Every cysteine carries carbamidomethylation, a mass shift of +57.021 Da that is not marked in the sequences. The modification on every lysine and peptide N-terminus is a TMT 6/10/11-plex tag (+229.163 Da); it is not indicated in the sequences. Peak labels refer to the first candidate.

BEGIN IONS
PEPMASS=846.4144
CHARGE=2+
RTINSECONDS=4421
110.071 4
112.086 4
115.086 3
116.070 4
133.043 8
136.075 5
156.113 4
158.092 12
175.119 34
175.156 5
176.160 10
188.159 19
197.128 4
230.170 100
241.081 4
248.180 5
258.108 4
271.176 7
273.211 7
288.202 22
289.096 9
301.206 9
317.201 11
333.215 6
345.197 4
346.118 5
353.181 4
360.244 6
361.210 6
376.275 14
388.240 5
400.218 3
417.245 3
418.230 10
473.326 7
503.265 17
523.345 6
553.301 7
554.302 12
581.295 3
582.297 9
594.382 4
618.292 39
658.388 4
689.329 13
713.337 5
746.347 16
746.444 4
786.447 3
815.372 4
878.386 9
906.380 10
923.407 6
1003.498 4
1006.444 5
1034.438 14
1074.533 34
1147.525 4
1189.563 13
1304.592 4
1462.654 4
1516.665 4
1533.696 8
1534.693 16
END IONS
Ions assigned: {"y1 +R": 175.119, "y2 +L": 288.202, "y3 +E": 417.245, "y5 +LQ": 658.388, "y6 +Q": 786.447, "y8 +GC": 1003.498, "y9 +A": 1074.533, "y10 +D": 1189.563, "y11 +D": 1304.592, "b1 +S": 317.201, "b2 +A": 388.240, "b3 +D": 503.265, "b4 +D": 618.292, "b5 +A": 689.329, "b6 +G": 746.347, "b7 +C": 906.380, "b8 +Q": 1034.438, "b9 +L": 1147.525, "y1-NH3": 158.092, "y2-NH3": 271.176, "y3-NH3": 400.218, "a2": 360.244, "a7": 878.386, "a8": 1006.444, "internal QE": 258.108, "internal CQ": 289.096, "internal GCQ": 346.118, "imm R-NH3": 112.086, "imm C(cam)": 133.043, "whole tag": 230.170}
Interpretation: SADDAGCQLQELR (near certain, 99%)
Modified residues: only the fixed ones | Elemental formula: C65[13C]4H115N20[15N]O26S | Calculated mass: 1690.8147 Da | Error: -0.3 ppm | Matched intensity: 65% | Protein match: MORC family CW-type zinc finger protein 3 (MORC3, Q14149) | Position in protein: 688-700 | Precursor neutral mass: 1690.814 Da | Order not shown by the fragments: none

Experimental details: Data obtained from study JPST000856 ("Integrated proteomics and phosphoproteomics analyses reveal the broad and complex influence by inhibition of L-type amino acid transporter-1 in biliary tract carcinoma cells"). Material from Homo sapiens was analysed. Conditions of this sample: strain: KKU-213; material: biliary tract cancer cells; extract: whole proteome. Digest: trypsin. For these measurements the instrument was Q Exactive.